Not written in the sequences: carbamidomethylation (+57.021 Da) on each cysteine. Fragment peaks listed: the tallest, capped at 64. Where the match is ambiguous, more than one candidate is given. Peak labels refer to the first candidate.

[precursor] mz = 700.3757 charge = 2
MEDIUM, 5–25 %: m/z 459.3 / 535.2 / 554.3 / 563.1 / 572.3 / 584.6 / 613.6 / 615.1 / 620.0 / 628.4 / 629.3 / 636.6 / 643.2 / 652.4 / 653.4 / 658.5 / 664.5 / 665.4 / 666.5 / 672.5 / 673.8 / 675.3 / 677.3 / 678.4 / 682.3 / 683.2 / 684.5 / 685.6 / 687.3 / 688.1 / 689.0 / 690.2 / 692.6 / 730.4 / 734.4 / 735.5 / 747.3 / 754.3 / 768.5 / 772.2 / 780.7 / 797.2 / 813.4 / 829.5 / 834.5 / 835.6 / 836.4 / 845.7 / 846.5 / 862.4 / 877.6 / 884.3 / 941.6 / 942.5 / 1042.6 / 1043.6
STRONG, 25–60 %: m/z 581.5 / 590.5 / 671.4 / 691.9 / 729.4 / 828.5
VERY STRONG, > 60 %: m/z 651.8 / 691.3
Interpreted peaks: y5 628.4; y6 729.4; y7 828.5; y8 941.6; y9 1042.6; y10 2+ 590.5; b4 459.3; b5 572.3; b6 671.4; b5-H2O 554.3; b6-H2O 653.4; prec-H2O 2+ 691.3; y5 isotope 629.3; b6 isotope 672.5; y6 isotope 730.4; y7 isotope 829.5; y8 isotope 942.5; y9 isotope 1043.6
Possible peptides:
1. YGHTLVTPGLWR (0.99)
Molecular formula: C66H98N18O16; Calculated mass: 1398.7408 Da; Mass error: -2.8 ppm; Bonds covered: 6 of 11; Observed mass: 1398.737 Da; Stretches of unproven order: Y1-G2, P8-R12

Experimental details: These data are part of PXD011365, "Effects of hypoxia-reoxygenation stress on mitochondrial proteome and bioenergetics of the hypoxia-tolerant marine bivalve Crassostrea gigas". The sample under study is from Magallana gigas. The protein sample was treated with trypsin for digestion. MS2 resolution: low (0.5 m/z tolerance).